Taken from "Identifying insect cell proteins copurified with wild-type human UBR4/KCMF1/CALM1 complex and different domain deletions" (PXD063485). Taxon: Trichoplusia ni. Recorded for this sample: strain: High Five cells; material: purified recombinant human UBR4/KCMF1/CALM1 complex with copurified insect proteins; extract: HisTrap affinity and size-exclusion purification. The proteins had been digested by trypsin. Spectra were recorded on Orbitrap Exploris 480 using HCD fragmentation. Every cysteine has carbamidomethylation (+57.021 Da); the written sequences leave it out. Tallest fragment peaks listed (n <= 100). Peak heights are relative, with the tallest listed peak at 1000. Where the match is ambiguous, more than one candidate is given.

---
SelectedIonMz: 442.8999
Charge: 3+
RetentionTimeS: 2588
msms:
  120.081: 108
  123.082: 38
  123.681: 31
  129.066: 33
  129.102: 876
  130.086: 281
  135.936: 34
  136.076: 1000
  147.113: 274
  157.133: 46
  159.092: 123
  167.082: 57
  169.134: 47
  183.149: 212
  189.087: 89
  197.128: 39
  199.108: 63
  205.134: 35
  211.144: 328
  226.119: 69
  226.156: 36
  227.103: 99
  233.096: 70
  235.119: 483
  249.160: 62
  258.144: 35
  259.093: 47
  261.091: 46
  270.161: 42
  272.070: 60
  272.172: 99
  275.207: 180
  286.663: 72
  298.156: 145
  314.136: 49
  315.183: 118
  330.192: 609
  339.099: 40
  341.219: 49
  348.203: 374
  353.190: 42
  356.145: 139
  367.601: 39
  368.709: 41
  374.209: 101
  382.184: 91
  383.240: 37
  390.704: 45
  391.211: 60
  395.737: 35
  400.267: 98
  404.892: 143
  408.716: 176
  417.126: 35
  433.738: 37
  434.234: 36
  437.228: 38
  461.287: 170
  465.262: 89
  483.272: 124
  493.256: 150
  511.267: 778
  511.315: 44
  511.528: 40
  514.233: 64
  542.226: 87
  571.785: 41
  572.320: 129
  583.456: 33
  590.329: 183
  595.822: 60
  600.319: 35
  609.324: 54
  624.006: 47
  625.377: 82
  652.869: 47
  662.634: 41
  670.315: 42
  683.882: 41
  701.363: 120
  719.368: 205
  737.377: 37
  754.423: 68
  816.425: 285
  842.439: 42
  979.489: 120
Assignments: Y immonium 136.076, y1-H2O+ 129.102, b4+ 511.267, b3-H2O+ 330.192, b2+ 235.119, b3+ 348.203, internal PL 211.144, y6+ 816.425, y1-NH3+ 130.086, y1+ 147.113, internal PL-CO 183.149, y5+ 719.368, y4+ 590.329, y2+ 275.207, y6++ 408.716, y3+ 461.287, b4-H2O+ 493.256, internal PEE 356.145, y4-H2O+ 572.320, a4+ 483.272, W immonium 159.092, y5-H2O+ 701.363, y7+ 979.489, internal WK 315.183, internal PLY 374.209, internal PE 227.103, internal PEEW 542.226, y4-H2O++ 286.663, internal PE-CO 199.108, internal EE 259.093, internal PEEWK 670.315, parent-NH3+++ 437.228
Interpretation: HPLYPEEWKK
Posterior probability: 0.99
Modified residues: none
Chemical formula: C64H91N15O16
Calculated mass: 1325.6768 Da
Bond coverage: 8 of 9
From protein: non-specific serine/threonine protein kinase (LOC113492874, A0A7E5VDN2)
Taxon: Trichoplusia ni
Measured neutral mass: 1325.678 Da
Residues the ladder does not order: H1-P2